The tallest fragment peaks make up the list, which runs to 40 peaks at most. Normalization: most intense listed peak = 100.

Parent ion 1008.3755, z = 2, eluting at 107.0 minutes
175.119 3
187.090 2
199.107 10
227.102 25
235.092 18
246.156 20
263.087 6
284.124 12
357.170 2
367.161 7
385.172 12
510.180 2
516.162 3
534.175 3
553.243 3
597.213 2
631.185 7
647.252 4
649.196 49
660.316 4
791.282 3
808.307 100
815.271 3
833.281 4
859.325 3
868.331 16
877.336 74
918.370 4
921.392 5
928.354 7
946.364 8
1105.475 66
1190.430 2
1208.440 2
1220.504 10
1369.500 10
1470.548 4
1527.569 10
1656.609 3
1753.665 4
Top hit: C(mmts)LPEGTC(mmts)DPSIPNSC(mmts)DAR
Probability correct: 0.99
Molecular formula: C77H126N22O29S6 | Precursor error: -1.0 ppm | Intensity explained: 89% | Bond coverage: 13 of 17 | Precursor neutral mass: 2014.736 Da | Residues the ladder does not order: C1-L2, P9-S10, P12-N13, C15-D16
What each peak is: 175.119: y1+; 246.156: y2+; 510.180: y4+; 597.213: y5+; 808.307: y7+; 921.392: y8+; 1105.475: y10+; 553.243: y10++; 1220.504: y11+; 1369.500: y12+; 1470.548: y13+; 1527.569: y14+; 1656.609: y15+; 1753.665: y16+; 877.336: y16++; 263.087: b2+; 647.252: b6+; 1208.440: b11+; 791.282: y7-NH3+; 868.331: y16-H2O++; 1190.430: b11-H2O+; 235.092: a2+; 199.107: int PE-CO; 227.102: int PE; 284.124: int PEG; 385.172: int PEGT; 649.196: int PEGTC(mmts)D

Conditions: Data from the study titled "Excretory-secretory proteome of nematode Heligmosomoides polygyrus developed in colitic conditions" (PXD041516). The specimen is from Heligmosomoides polygyrus bakeri. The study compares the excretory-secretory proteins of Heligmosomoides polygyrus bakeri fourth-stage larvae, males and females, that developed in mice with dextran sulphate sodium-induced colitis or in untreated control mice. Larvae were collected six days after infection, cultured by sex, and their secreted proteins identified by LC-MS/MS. Sample details: material: excretory-secretory products; time: L4 stage (6 days post infection). Proteolysis: trypsin. The instrument was LTQ Orbitrap Elite.